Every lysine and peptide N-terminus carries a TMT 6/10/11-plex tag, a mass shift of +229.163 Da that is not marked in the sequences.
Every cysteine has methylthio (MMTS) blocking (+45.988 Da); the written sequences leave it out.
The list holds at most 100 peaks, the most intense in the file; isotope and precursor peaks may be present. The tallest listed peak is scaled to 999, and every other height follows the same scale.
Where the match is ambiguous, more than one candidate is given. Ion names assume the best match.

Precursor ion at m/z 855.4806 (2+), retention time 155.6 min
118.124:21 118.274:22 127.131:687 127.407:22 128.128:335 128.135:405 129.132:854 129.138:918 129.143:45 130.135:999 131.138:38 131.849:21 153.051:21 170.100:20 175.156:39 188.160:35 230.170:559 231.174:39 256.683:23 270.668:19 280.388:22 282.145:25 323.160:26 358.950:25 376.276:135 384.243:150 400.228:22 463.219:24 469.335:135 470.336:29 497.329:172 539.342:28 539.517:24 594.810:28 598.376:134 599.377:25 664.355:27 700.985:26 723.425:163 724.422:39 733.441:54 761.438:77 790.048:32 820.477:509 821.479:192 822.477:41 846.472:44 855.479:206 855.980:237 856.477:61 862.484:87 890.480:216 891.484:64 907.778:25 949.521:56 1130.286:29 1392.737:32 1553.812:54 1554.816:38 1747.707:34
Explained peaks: 130.135 reporter | 129.138 reporter | 129.132 reporter | 127.131 reporter | 230.170 tag ion | 820.477 y5 | 128.135 reporter | 128.128 reporter | 855.980 parent++ isotope | 890.480 b6 | 855.479 parent++ | 821.479 y5 isotope | 497.329 b3 | 723.425 y4 | 384.243 b2 | 469.335 a3 | 376.276 y1 | 598.376 b4 | 862.484 a6 | 761.438 b5 | 891.484 b6 isotope | 856.477 parent++ 2nd isotope | 949.521 y6 | 733.441 a5 | 129.143 reporter | 846.472 parent-H2O++ | 822.477 y5 2nd isotope | 724.422 y4 isotope | 231.174 tag ion isotope | 131.138 reporter | 470.336 a3 isotope | 539.342 y2 | 282.145 int(PPS) | 599.377 b4 isotope
Best hit: PGITYEPPSYK [0.99]
Modified residues: only the fixed ones | Elemental formula: C75[13C]8H126N14[15N]2O22 | Theoretical neutral mass: 1708.9442 Da | Precursor mass error: +1.4 ppm | Share of listed intensity explained: 92% | Backbone bonds with an ion: 8 of 10 | Precursor neutral mass: 1708.947 Da | Stretches of unproven order: P1-G2, P8-S9

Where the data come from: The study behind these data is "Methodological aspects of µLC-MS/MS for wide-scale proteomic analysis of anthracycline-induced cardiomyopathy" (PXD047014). The origin of the sample is Oryctolagus cuniculus. Recorded for this sample: strain: New Zealand White; material: left ventricular myocardium; tmt channels: daunorubicin-treated and saline control, 3 animals each. The peptides come from proteins digested with trypsin. Fragment spectra were generated by HCD and measured on Q Exactive.